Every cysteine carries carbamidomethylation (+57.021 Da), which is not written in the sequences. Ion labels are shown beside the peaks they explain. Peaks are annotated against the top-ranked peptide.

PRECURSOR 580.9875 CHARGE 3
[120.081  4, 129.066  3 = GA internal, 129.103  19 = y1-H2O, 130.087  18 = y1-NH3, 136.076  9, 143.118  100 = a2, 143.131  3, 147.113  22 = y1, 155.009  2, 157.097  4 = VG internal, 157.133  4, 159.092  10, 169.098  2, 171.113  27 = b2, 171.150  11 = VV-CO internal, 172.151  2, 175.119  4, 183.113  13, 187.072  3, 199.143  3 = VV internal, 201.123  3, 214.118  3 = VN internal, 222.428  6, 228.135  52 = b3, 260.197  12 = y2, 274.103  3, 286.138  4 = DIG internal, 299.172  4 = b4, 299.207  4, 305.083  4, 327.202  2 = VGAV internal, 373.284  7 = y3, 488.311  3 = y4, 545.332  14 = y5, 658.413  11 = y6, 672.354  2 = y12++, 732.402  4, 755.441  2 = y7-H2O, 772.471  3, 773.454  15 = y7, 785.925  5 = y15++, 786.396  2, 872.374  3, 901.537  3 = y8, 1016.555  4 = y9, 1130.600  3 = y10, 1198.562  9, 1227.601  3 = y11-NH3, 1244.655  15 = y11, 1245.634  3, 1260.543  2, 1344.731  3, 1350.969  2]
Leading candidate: AVGAVVNNDKDIGDLLK - confident, 99%
Modified residues: none
Elemental formula: C75H129N21O26
Matched intensity: 77%
Bonds covered: 15 of 16
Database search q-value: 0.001
Source protein: Alpha-1,4 glucan phosphorylase (SMACR_09126, A0A8S8ZGG3)
Protein's organism: Sordaria macrospora
Specificity: one end was not made by the enzyme
Order taken from the database: A1-V2

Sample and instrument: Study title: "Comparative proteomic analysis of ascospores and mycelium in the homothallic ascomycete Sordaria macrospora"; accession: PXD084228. The biological source of the sample is Sordaria macrospora. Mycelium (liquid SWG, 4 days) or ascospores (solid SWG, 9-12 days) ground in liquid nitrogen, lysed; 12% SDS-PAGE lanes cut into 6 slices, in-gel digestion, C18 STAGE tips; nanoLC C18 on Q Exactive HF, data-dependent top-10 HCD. Sample details: genotype: wild type; medium: SWG medium. Cleavage enzyme: trypsin. The instrument in this experiment was Q Exactive HF; ions were fragmented by HCD.